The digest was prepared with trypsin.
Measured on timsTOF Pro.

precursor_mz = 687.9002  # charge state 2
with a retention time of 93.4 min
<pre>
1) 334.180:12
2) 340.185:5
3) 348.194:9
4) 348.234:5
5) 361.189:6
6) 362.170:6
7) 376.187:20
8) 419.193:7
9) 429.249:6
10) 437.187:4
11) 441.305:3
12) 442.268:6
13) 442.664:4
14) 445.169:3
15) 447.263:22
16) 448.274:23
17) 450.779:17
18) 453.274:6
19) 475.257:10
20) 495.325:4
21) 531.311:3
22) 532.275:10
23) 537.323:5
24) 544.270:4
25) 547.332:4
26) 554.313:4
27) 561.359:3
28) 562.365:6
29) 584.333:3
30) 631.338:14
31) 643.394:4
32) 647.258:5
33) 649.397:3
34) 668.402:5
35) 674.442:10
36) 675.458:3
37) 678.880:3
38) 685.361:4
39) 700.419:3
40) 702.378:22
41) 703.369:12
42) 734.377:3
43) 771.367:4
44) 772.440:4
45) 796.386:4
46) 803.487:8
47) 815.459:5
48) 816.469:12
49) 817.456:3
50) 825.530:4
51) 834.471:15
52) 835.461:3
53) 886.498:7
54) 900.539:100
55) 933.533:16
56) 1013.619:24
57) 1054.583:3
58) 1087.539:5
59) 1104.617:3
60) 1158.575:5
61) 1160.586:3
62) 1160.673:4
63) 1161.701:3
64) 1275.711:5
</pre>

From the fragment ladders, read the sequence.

Precursor: m/z 687.9002; charge: 2+; neutral mass: 1373.786 Da.

y series, read from the C-terminus, beginning at water plus a proton (19.018):
y? 448.274: +429.256 = unidentified residues
y? 561.359: +113.085 = L/I
y? 674.442: +113.083 = L/I
y? 803.487: +129.045 = E
y? 900.539: +97.052 = P
y? 1013.619: +113.080 = L/I
y? 1160.673: +147.054 = F
y? 1275.711: +115.038 = perhaps D
Going from the last y ion to the whole peptide (MH+): 99.08 = V

Here is the b series, read from the N-terminus and starting from a proton (1.007):
b? 362.170: +361.163 = unidentified residues
b? 475.257: +113.087 = L/I

The steps fix V[115.038]FLPELL[429.256], where a mass stands for residues that they leave open. L is written for L/I.

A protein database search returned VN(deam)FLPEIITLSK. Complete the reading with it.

The gap of 115.038 is N(deam), calculated 115.027.
The gap of 429.256 is TLSK, calculated 429.259.
Calculated mass 1373.781 Da; observed 1373.786 Da.

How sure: confident
Assignments:
448.27  y4
561.36  y5
674.44  y6
803.49  y7
900.54  y8
450.78  y8^2
1013.62  y9
1160.67  y10
1275.71  y11
362.17  b3
475.26  b4
334.18  a3
678.88  prec-18^2
340.19  int(LPE)
376.19  int(N(deam)FL)
441.31  int(IITL)
554.31  int(PEIIT)